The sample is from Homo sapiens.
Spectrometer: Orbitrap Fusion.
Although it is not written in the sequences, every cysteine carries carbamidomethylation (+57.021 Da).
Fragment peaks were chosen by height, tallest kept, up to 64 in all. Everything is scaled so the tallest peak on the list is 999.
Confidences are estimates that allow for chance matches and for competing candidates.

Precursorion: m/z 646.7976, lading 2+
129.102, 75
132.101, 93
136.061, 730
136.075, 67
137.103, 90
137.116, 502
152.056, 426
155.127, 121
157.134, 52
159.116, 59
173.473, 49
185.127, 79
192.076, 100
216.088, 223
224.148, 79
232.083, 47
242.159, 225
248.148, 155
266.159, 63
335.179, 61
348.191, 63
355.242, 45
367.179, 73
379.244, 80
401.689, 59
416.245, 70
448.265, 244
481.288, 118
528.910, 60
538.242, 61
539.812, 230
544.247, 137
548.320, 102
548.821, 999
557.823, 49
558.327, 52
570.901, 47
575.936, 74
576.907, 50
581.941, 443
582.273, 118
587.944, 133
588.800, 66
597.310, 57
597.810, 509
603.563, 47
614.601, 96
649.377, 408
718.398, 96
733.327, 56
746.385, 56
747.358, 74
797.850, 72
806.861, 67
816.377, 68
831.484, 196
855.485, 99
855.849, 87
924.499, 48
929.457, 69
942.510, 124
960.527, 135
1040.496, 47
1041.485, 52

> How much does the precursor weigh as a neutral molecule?
Take the m/z, subtract 1.00728, multiply what remains by 2, and you get 1291.581 Da.

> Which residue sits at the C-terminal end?
Residue: lysine (K).

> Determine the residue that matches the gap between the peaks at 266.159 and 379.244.
Gap 113.085: leucine or isoleucine (L/I), residue mass 113.084.

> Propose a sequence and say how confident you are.
1. K(+8)ELS(ph)PAGS(ph)ISK(+8) - 95%

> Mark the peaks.
155.127 y1 +K(+8), 242.159 y2 +S, 355.242 y3 +I, 747.358 y7, 266.159 b2 +K(+8)E, 379.244 b3 +L, 137.116 y1-H2O, 224.148 y2-H2O, 481.288 y5-H3PO4, 649.377 y7-H3PO4, 816.377 y8-H3PO4, 929.457 y9-H3PO4, 248.148 b2-H2O, 448.265 b4-H3PO4, 1040.496 b10-H3PO4, 597.810 parent-H3PO4^2+, 1041.485 b10-H3PO4 M+1